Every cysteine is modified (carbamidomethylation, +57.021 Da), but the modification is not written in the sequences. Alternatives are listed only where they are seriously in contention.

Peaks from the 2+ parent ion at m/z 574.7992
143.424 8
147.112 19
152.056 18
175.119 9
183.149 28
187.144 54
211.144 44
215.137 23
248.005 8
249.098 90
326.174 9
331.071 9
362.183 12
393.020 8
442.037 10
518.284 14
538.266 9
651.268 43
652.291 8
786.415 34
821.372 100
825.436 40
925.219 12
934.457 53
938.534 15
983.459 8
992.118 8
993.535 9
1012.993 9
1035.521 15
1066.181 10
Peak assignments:
175.119	y1
187.144	a2
215.137	b2
651.268	y5
821.372	y7
934.457	y8
Top candidate: ITIGICAMNR [secure]
Modified residues: only the fixed ones
Elemental formula: C47H85N15O14S2
Monoisotopic mass: 1147.5842 Da
Mass error: -0.3 ppm
Share of listed intensity explained: 38%
Bond coverage: 4 of 9
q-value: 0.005
Protein's organism: Caenorhabditis elegans
Neutral mass: 1147.584 Da
Order taken from the database: I1-T2, G4-I5, C6-N9

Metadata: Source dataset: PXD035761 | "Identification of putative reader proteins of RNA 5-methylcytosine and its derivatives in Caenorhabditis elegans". The analysed material came from Caenorhabditis elegans. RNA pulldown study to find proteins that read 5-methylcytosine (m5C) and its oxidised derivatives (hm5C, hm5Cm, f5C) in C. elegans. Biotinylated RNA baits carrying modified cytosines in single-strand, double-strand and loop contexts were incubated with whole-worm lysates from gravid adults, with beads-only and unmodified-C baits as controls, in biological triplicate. Conditions of this sample: material: whole worm lysate, RNA bait pulldown; time: gravid adult; medium: NGM plates with E. coli HB101. The protein sample was treated with trypsin for digestion. Data were collected on Q Exactive. Multiply charged fragments may be listed at their singly charged m/z, since the data were charge-deconvoluted.